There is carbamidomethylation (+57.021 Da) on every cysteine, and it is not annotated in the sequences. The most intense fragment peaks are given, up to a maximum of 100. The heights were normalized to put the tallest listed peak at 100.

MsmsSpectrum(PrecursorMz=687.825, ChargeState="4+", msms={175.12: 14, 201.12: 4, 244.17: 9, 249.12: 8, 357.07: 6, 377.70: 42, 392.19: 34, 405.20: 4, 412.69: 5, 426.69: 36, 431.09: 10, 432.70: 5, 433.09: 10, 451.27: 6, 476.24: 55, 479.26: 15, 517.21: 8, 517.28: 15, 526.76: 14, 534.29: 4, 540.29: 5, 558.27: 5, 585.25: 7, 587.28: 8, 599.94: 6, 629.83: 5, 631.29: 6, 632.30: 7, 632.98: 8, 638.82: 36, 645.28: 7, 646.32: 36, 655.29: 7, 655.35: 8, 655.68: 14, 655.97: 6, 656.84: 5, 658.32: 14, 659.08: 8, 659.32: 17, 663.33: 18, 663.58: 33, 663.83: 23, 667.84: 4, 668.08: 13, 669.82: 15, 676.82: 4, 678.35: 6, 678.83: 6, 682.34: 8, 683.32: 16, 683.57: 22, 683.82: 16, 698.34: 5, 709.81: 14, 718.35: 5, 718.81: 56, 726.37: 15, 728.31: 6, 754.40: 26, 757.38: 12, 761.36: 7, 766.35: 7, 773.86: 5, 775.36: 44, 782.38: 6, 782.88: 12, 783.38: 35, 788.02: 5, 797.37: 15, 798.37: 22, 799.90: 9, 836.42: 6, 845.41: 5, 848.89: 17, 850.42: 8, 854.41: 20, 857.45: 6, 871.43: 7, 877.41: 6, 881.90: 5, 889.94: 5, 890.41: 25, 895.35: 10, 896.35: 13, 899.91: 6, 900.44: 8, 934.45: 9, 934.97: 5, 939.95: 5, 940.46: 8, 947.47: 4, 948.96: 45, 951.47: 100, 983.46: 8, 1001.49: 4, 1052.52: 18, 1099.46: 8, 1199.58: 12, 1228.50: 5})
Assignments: none
Matches: unknown

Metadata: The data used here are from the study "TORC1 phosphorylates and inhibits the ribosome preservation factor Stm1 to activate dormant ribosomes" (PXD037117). Species in the dataset: Saccharomyces cerevisiae and Homo sapiens. Sample details: extract: phosphopeptides (Fe(III)-IMAC enrichment). Spectrometer: Orbitrap Fusion Lumos.